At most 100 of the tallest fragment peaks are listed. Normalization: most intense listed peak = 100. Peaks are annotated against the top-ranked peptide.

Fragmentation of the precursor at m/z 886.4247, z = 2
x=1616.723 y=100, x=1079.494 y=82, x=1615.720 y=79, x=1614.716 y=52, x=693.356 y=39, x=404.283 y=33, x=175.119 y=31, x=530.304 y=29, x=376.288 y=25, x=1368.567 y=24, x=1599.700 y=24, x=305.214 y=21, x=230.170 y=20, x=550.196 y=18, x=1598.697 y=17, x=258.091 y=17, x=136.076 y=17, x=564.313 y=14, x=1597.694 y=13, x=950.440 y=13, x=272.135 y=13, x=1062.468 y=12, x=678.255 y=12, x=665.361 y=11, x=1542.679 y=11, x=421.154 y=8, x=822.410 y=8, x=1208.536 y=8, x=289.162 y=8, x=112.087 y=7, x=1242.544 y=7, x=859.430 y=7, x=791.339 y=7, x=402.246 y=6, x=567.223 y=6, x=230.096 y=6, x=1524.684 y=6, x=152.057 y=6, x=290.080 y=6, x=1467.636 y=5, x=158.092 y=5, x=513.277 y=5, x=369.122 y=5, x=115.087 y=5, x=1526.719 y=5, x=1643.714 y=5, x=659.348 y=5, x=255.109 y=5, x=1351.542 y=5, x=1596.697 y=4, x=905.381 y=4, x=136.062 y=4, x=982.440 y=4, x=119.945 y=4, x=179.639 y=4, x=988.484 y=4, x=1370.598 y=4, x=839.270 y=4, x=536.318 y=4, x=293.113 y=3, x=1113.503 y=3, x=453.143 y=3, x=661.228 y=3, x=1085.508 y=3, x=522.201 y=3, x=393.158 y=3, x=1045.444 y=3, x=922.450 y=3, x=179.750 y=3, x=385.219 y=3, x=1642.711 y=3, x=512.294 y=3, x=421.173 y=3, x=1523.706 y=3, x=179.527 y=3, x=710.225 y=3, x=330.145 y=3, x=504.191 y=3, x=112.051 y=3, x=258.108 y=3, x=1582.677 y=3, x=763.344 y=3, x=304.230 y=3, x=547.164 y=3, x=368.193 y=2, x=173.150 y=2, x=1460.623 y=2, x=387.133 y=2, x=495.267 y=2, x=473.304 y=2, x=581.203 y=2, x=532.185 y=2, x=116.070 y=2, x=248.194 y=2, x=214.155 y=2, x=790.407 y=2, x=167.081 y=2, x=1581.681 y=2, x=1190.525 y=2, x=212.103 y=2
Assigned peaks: 175.119 y1 +R | 289.162 y2 +N | 402.246 y3 +L | 530.304 y4 +Q | 659.348 y5 +E | 822.410 y6 +Y | 982.440 y7 +C(cam) | 1079.494 y8 +P | 1208.536 y9 +E | 1368.567 y10 +C(cam) | 404.283 b1 +(tmtpro)-V | 564.313 b2 +C(cam) | 693.356 b3 +E | 790.407 b4 +P | 950.440 b5 +C(cam) | 1113.503 b6 +Y | 1242.544 b7 +E | 1370.598 b8 +Q | 158.092 y1-17 | 272.135 y2-17 | 385.219 y3-17 | 512.294 y4-18 | 513.277 y4-17 | 1062.468 y8-17 | 1190.525 y9-18 | 1351.542 y10-17 | 376.288 a1 | 536.318 a2 | 665.361 a3 | 922.450 a5 | 1085.508 a6 | 230.096 internal PC(cam)-28 | 258.091 internal PC(cam) | 258.108 internal EQ | 290.080 internal C(cam)E | 293.113 internal YE | 369.122 internal C(cam)EP-18 | 387.133 internal C(cam)EP | 421.154 internal PC(cam)Y | 421.173 internal YEQ | 453.143 internal C(cam)YE | 547.164 internal C(cam)EPC(cam) | 550.196 internal EPC(cam)Y | 581.203 internal C(cam)YEQ | 678.255 internal PC(cam)YEQ | 791.339 internal PC(cam)YEQL | 112.087 imm(R-17) | 136.076 imm(Y) | 305.214 intact tag
Potential peptides:
- (tmtpro)-VC(cam)EPC(cam)YEQLNR	99%
Modifications: a TMTpro tag on the N-terminus, carbamidomethylation on C2 and carbamidomethylation on C5
Molecular formula: C68[13C]7H119N19[15N]2O24S2
Calculated monoisotopic mass: 1770.8354 Da
Matched intensity: 55%
Bond coverage: 10 of 10
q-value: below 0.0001
Protein: Hepatocyte growth factor-regulated tyrosine kinase substrate (HGS, O14964)
Neutral mass: 1770.835 Da
Stretches of unproven order: none

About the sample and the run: This one is from Homo sapiens. Proteins were cut into peptides with trypsin. Fragmentation by HCD; spectra measured on Orbitrap Exploris 480.